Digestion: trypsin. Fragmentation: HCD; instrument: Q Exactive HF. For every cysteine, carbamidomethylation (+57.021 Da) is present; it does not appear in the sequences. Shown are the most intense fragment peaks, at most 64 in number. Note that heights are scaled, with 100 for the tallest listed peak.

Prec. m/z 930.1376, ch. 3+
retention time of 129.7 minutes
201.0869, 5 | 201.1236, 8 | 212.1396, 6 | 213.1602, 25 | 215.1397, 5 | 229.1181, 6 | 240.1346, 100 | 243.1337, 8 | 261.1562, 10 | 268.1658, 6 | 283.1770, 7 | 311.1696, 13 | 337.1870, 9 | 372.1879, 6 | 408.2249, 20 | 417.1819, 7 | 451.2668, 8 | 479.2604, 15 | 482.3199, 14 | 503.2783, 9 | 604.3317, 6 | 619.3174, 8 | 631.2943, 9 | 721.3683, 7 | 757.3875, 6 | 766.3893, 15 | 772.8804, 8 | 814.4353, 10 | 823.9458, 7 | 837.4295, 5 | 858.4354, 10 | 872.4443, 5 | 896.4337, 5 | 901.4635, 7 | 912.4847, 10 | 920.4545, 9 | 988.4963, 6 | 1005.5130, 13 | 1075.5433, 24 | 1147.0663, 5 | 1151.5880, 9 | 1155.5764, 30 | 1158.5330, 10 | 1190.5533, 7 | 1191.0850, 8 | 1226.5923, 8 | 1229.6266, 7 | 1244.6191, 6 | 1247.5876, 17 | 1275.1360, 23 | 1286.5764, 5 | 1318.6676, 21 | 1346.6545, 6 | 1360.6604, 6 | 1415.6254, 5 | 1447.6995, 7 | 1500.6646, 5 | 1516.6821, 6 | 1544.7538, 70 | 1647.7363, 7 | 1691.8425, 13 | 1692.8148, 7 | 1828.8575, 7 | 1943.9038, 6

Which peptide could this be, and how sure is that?
PAAPAAPAVVDHFPSLGDSSSSSSAPPLR
Est. probability: 0.99

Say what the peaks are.
814.44,y8
901.46,y9 +S
988.50,y10 +S
1075.54,y11 +S
1190.55,y12 +D
1247.59,y13 +G
1360.66,y14 +L
1447.70,y15 +S
1544.75,y16 +P
772.88,y16++
1691.84,y17 +F
1828.86,y18 +H
1943.90,y19 +D
1155.58,y23++
1191.09,y24++ +A
1226.59,y25++ +A
1275.14,y26++ +P
240.13,b3 +PAA
337.19,b4 +P
408.22,b5 +A
479.26,b6 +A
1244.62,b13
1147.07,y23-NH3++
212.14,a3
451.27,a6
201.12,int SL
268.17,int PAV
311.17,int AAPA
619.32,int PAVVDH